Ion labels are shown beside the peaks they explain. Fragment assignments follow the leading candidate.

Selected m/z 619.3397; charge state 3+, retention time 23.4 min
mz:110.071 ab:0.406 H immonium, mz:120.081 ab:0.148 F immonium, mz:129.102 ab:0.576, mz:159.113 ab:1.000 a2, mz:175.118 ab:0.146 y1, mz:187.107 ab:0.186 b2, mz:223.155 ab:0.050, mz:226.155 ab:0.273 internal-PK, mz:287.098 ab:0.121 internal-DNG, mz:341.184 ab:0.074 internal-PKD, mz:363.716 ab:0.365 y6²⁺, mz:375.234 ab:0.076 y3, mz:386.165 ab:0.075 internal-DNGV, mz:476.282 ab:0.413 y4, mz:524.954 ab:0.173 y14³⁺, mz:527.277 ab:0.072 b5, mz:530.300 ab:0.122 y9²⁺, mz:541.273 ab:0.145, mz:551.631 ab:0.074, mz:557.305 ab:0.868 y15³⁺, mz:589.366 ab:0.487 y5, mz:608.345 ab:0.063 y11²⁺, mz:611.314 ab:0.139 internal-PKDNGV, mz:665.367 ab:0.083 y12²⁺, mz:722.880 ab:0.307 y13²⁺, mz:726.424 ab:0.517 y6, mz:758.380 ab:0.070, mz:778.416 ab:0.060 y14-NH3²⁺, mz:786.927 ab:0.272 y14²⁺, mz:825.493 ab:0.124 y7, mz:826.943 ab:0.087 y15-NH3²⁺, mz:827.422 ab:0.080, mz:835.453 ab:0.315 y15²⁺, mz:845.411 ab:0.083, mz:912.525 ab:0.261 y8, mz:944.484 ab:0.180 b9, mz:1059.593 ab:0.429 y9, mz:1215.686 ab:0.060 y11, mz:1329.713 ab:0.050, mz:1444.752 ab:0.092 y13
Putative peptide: SVPKDNGVFSVHITSLR - 0.99
Molecular formula: C82H134N24O25; Share of listed intensity explained: 88%; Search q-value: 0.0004; Peptide ends: one end was not made by the enzyme

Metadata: The digesting enzyme was trypsin. Run on Orbitrap Exploris 480.